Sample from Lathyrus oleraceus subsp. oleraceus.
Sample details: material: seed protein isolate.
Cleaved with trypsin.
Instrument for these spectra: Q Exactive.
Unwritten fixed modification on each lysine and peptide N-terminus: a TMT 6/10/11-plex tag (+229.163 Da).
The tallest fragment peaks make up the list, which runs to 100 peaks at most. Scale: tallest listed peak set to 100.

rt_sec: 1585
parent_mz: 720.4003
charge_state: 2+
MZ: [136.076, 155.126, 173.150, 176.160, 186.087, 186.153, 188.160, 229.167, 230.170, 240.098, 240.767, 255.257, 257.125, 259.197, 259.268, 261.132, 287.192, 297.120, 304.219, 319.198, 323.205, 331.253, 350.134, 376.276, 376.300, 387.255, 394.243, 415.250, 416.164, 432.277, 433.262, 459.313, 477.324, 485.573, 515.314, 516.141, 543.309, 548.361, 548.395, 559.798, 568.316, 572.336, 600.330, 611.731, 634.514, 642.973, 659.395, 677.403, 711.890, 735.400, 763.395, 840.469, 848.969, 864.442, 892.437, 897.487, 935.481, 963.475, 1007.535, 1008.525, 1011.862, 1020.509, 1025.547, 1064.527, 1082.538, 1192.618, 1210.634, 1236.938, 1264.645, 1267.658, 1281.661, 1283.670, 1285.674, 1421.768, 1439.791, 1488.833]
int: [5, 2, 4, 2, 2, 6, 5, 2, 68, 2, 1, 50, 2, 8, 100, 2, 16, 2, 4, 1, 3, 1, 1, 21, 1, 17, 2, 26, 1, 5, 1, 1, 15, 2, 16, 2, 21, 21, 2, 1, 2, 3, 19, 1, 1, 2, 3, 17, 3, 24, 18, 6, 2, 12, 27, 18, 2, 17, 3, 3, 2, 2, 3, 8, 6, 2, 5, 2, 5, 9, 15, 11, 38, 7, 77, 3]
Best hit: GQQGYEATK (confidence 99%)
Chemical formula: C57[13C]8H104N14[15N]2O20
Theoretical neutral mass: 1438.7822 Da
Bond coverage: 8 of 8
Protein match: Seed biotin-containing protein SBP65 (KIW84_057599, A0A9D4X1H4)
Position in protein: 262-270
Observed mass: 1438.786 Da
Explained peaks: Y immonium at 136.076, whole tag at 230.170, a(1) at 259.197, b(1) at 287.192, internal GYE at 350.134, y(1) at 376.276, a(2) at 387.255, b(2) at 415.250, y(2)-H2O at 459.313, y(2) at 477.324, a(3) at 515.314, b(3) at 543.309, y(3) at 548.361, a(4) at 572.336, b(4) at 600.330, y(4)-H2O at 659.395, y(4) at 677.403, prec-NH3++ at 711.890, a(5) at 735.400, b(5) at 763.395, y(5) at 840.469, a(6) at 864.442, b(6) at 892.437, y(6) at 897.487, a(7) at 935.481, b(7) at 963.475, y(7)-H2O at 1007.535, y(7)-NH3 at 1008.525, y(7) at 1025.547, b(8) at 1064.527, prec at 1439.791